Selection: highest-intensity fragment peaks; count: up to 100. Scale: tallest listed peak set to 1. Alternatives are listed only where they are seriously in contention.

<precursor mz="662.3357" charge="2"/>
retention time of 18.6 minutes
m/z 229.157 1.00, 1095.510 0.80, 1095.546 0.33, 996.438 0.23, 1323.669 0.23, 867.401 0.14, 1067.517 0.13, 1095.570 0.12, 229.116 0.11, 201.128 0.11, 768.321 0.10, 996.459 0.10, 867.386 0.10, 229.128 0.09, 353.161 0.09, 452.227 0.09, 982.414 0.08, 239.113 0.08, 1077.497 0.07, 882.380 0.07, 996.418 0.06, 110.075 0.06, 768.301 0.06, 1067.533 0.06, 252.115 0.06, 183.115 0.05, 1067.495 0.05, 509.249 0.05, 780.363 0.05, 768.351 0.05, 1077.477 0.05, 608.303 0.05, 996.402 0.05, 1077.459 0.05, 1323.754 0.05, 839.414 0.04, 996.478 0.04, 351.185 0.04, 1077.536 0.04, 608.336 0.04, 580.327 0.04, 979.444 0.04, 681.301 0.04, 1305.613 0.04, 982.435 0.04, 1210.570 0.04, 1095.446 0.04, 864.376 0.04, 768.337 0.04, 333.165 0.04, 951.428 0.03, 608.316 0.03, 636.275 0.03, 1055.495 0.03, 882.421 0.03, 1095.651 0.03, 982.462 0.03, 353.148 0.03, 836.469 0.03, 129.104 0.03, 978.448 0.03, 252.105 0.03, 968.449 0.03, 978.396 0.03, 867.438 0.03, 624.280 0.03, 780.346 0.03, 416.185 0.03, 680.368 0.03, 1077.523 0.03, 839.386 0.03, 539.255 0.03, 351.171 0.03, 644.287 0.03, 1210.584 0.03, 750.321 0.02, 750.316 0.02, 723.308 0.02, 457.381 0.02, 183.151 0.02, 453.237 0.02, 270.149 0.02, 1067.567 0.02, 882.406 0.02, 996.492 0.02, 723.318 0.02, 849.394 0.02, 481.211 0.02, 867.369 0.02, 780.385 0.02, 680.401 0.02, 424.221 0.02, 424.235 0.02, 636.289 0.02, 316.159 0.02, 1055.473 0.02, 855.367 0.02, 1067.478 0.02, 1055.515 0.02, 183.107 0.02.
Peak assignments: a2+ = 201.128; b2+ = 229.116; y2+ = 229.157; TH internal = 239.113; HN internal = 252.105; b3+ = 316.159; THN internal = 353.161; VTHN internal = 452.227; VTHN internal isotope = 453.237; b11-H2O++ = 539.255; b7+ = 644.287; y6+ = 680.368; y8+ = 836.469; b9-H2O+ = 864.376; b9+ = 882.406; a10+ = 968.449; b10-H2O+ = 978.448; b10-NH3+ = 979.444; b10+ = 996.438; a11+ = 1067.517; b11-H2O+ = 1077.497; y11-H2O+ = 1077.536; b11+ = 1095.510; y11+ = 1095.546; y12+ = 1210.570; precursor+ = 1323.669
Match: LDSGDGVTHNVPI 99%
Mods: none; Bond coverage: 8 of 12; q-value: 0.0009

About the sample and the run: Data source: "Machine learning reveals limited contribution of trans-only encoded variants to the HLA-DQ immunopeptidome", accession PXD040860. Sampled organism(s): Homo sapiens. Sample details: run type: fraction series; strain: IHW09100; material: HLA-homozygous B lymphoblastoid cells; medium: RPMI with 15% fetal bovine serum and sodium pyruvate; extract: HLA-DQ-bound peptides (SPVL3 antibody affinity eluate); fraction: RP-HPLC fraction 19. There was no protease digestion in this experiment. Tandem mass spectra were obtained on TripleTOF 5600.